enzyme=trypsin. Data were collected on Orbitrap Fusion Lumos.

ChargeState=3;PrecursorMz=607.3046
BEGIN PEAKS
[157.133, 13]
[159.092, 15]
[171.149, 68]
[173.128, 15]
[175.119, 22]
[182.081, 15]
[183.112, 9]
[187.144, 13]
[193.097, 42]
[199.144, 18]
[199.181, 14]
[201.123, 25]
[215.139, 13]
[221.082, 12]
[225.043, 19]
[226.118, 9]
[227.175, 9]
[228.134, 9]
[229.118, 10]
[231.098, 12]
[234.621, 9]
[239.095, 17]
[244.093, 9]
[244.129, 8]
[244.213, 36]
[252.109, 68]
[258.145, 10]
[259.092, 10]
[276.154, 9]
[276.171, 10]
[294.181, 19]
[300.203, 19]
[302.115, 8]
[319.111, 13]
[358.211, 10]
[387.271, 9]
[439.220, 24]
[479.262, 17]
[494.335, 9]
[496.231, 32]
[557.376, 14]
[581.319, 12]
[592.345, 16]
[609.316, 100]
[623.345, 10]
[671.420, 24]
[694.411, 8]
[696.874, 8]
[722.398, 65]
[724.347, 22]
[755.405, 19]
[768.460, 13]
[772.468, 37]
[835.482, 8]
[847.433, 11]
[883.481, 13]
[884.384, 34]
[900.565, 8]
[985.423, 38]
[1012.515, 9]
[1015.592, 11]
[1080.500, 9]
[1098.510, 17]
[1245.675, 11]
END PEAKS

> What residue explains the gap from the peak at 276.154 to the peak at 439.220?
Spacing 163.066 -> tyrosine (Y), residue mass 163.063.

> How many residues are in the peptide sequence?
Number of residues: 15.

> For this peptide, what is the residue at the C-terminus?
Residue: lysine (K).

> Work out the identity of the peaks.
276.154 [y2]; 439.220 [y3]; 724.347 [y6]; 884.384 [y7]; 985.423 [y8]; 1098.510 [y9]; 252.109 [b2]; 496.231 [b4]; 609.316 [b5]; 722.398 [b6]; 835.482 [b7]; 258.145 [y2-H2O]; 1080.500 [y9-H2O]; 581.319 [a5]; 358.211 [PFL internal]

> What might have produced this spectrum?
1. HNPFLILTC[Carbamidomethyl]DGLYEK [99%]

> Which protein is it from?
Protein phosphatase, putative (EHI_086040, C4M359), residues 216 to 230 (shared; other genes: 1).